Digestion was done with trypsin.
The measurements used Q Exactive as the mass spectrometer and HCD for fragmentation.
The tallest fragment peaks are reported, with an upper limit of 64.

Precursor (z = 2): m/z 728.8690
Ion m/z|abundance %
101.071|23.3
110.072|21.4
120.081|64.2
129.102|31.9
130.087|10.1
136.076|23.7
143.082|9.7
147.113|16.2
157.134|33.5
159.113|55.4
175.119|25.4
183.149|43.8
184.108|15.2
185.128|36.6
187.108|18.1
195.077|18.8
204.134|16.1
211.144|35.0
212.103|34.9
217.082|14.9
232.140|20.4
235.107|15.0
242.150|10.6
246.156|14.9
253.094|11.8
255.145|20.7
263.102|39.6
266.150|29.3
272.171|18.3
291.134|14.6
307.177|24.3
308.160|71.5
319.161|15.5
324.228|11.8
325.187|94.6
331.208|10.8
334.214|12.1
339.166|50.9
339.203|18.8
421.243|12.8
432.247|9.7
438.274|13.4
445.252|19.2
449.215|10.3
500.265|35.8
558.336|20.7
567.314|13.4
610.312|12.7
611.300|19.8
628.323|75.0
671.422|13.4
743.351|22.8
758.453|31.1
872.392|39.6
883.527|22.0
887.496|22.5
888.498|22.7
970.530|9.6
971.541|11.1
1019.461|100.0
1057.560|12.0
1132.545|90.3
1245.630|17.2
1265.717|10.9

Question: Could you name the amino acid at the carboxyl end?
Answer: Residue: arginine (R).

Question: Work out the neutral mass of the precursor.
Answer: Using (m/z − 1.00728) × 2, the mass is 1455.723 Da.

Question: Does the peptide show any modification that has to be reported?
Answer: Negative.

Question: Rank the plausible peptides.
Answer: NPILFEDQPMPR
ID confidence: 0.99

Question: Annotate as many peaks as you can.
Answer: 101.07: imm(Q) | 120.08: imm(F) | 175.12: y1 | 183.15: internal-PI-28 | 184.11: a2 | 195.08: b2-17 | 211.14: internal-PI | 212.10: b2 | 255.15: y2-17 | 272.17: y2 | 307.18: b3-18 | 308.16: b3-17 | 324.23: internal-PIL | 325.19: b3 | 421.24: b4-17 | 438.27: b4 | 500.27: y4 | 611.30: y5-17 | 628.32: y5 | 743.35: y6 | 872.39: y7 | 1019.46: y8 | 1132.55: y9 | 1245.63: y10

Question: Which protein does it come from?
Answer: RNA-binding protein NOB1 (Dmel\CG2972, Q9W2Y4), residues 395 to 406.

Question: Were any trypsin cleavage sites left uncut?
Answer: Zero missed sites.

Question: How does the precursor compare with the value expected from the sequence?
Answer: Referenced to the computed m/z of 728.8663, the error is +3.7 ppm.